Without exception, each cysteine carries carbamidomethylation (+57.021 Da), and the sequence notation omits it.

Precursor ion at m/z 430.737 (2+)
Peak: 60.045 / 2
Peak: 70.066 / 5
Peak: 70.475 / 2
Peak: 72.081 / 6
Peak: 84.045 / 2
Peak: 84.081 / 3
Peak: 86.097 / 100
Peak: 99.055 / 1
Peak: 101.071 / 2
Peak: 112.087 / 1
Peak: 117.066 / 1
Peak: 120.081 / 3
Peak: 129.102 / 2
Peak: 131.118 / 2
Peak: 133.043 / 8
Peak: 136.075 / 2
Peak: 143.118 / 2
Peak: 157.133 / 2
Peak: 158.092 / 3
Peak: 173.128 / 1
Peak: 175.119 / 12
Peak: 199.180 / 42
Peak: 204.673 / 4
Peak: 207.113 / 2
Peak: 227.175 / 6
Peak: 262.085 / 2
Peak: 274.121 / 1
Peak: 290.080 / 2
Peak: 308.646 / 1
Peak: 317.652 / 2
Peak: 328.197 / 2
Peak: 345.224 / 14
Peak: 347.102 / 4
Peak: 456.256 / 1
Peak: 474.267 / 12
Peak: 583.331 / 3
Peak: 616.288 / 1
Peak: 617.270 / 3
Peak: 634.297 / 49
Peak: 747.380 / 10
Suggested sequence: LLCQ[+0.9840]LGR
Estimated probability: 0.55
Other candidates: LLCLQ[+0.9840]GR [0.20]; something unlisted [0.25]
The order of two neighbouring residues is in doubt.
Measured neutral mass: 859.459 Da
What each peak is for the leading candidate:
| m/z | ion |
|---|---|
| 86.097 | L/I immonium |
| 112.087 | R-NH3 immonium |
| 133.043 | C(cam) immonium |
| 158.092 | y1-NH3 |
| 175.119 | y1 |
| 199.180 | a2 |
| 227.175 | b2 |
| 262.085 | int CQ[+0.9840]-CO |
| 274.121 | int LC |
| 290.080 | int CQ[+0.9840] |
| 317.652 | y5^2+ |
| 328.197 | y3-NH3 |
| 345.224 | y3 |
| 456.256 | y4-H2O |
| 474.267 | y4 |
| 617.270 | y5-NH3 |
| 634.297 | y5 |
| 747.380 | y6 |

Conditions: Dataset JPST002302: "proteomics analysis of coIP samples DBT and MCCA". Organism(s): Mus musculus. Sample details: genotype: wild type; treatment: IgG control pull-down. Proteins were subjected to digestion with trypsin. Data were collected with HCD fragmentation on Q Exactive.